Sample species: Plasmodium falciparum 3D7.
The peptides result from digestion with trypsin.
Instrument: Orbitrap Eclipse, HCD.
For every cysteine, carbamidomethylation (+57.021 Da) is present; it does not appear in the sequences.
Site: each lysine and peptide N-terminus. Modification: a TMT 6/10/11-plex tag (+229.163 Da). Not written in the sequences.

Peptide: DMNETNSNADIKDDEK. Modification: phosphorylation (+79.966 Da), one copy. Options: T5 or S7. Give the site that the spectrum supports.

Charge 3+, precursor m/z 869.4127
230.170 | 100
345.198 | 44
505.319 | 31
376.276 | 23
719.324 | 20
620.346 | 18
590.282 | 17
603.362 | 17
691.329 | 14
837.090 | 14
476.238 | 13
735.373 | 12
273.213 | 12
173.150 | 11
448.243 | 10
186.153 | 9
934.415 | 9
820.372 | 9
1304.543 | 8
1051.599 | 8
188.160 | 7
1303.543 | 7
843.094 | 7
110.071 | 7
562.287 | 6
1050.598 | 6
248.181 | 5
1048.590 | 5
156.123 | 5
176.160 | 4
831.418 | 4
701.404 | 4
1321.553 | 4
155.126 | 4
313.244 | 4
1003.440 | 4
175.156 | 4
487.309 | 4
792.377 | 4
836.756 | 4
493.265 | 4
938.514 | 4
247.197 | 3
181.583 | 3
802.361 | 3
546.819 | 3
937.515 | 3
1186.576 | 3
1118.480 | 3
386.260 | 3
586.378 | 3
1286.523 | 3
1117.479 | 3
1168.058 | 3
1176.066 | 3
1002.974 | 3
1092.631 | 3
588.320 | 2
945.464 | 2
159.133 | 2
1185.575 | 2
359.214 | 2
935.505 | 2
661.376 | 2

So it is S7: DMNETNS[+79.9663]NADIKDDEK. Putting the modification on S7 matches b5 at 820.372 and b6 at 934.415; putting it on T5 does not.

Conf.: 99%
Assignments: 230.170 (tag ion), 345.198 (b1), 505.319 (y2), 376.276 (y1), 719.324 (b4), 620.346 (y3), 590.282 (b3), 603.362 (y6++), 691.329 (a4), 476.238 (b2), 735.373 (y4), 448.243 (a2), 934.415 (b6), 820.372 (b5), 1304.543 (b10-H3PO4 isotope), 1303.543 (b10-H3PO4), 562.287 (a3), 701.404 (DIKD internal), 1003.440 (b7-H3PO4), 487.309 (y2-H2O), 792.377 (a5), 836.756 (parent-H3PO4+++), 802.361 (b5-H2O), 546.819 (y5++), 1118.480 (b8-H3PO4 isotope), 586.378 (DIK internal), 1117.479 (b8-H3PO4), 1092.631 (y5), 588.320 (KDD internal)